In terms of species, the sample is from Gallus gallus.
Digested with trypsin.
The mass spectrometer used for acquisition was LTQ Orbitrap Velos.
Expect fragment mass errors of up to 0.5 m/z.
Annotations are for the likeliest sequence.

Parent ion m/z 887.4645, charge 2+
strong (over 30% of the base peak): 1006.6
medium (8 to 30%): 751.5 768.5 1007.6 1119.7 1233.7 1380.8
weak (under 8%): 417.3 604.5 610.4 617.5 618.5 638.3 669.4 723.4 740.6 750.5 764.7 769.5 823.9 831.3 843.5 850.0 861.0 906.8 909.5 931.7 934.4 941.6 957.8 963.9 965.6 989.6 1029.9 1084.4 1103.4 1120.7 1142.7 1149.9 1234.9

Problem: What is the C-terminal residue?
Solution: It is arginine (R).

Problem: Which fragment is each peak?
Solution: y(3) (417.3), y(7) (909.5), y(8) (1006.6), y(9) (1119.7), y(10) (1233.7), y(11) (1380.8), b(6) (768.5), y(8)-NH3 (989.6), b(5)-NH3 (638.3), b(6)-H2O (750.5), b(6)-NH3 (751.5), a(6) (740.6), b(6) 13C (769.5), y(8) 13C (1007.6), y(9) 13C (1120.7), y(10) 13C (1234.9)

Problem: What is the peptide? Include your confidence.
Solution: VFFFNLPYESIIER
ID confidence: 99%

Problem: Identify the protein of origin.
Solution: Adenylate kinase 8 (AK8, A0A8V1AJZ1), residues 372 to 385.

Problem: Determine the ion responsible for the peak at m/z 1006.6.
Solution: The m/z 1006.6 peak is y(8), meaning the last 8 residues (PYESIIER), charge 1+.